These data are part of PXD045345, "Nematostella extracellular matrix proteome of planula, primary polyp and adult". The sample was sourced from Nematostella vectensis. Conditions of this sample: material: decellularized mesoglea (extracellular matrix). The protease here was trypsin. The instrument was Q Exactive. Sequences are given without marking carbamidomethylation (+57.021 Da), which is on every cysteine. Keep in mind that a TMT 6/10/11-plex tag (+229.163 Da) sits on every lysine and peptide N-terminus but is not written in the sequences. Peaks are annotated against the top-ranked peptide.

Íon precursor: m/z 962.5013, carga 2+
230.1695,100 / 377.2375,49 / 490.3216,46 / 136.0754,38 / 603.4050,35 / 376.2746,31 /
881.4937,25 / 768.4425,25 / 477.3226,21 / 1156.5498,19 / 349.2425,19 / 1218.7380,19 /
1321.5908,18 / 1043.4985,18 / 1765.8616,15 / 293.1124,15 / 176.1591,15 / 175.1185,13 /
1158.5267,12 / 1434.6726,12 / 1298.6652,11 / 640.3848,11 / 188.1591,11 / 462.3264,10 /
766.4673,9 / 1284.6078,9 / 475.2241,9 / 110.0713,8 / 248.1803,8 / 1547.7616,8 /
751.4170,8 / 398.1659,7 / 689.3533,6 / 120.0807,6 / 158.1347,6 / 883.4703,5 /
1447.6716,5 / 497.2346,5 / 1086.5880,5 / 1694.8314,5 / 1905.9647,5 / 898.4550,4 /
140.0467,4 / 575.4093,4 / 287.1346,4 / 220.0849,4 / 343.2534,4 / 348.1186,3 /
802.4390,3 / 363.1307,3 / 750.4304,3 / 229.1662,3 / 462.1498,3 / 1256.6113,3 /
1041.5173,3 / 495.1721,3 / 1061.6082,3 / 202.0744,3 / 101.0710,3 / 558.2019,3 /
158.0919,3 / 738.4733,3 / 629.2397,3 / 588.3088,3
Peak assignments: y1 +K at 376.2746; y2 +T at 477.3226; y3 +Y at 640.3848; y4 +Q at 768.4425; y5 +D at 883.4703; y6 +C at 1043.4985; y7 +D at 1158.5267; y8 +Y at 1321.5908; y9 +L at 1434.6726; y10 +L at 1547.7616; b1 +F at 377.2375; b2 +L at 490.3216; b3 +L at 603.4050; b4 +Y at 766.4673; b5 +D at 881.4937; b6 +C at 1041.5173; b7 +D at 1156.5498; b8 +Q at 1284.6078; b9 +Y at 1447.6716; y4-H2O at 750.4304; y4-NH3 at 751.4170; a1 at 349.2425; a2 at 462.3264; a3 at 575.4093; a4 at 738.4733; a8 at 1256.6113; immonium Q at 101.0710; immonium F at 120.0807; immonium Y at 136.0754; intact tag at 230.1695
Plausible peptides: {"FLLYDCDQYTK": "99%"}
Molecular formula: C83[13C]8H136N16[15N]2O25S; Calculated mass: 1922.9854 Da; Mass error: +1.4 ppm; Share of listed intensity explained: 72%; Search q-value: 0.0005; Protein: DM10 domain-containing protein (NEMVEDRAFT_v1g192627, A7SR82); Organism: Nematostella vectensis; Measured neutral mass: 1922.988 Da; Order not shown by the fragments: none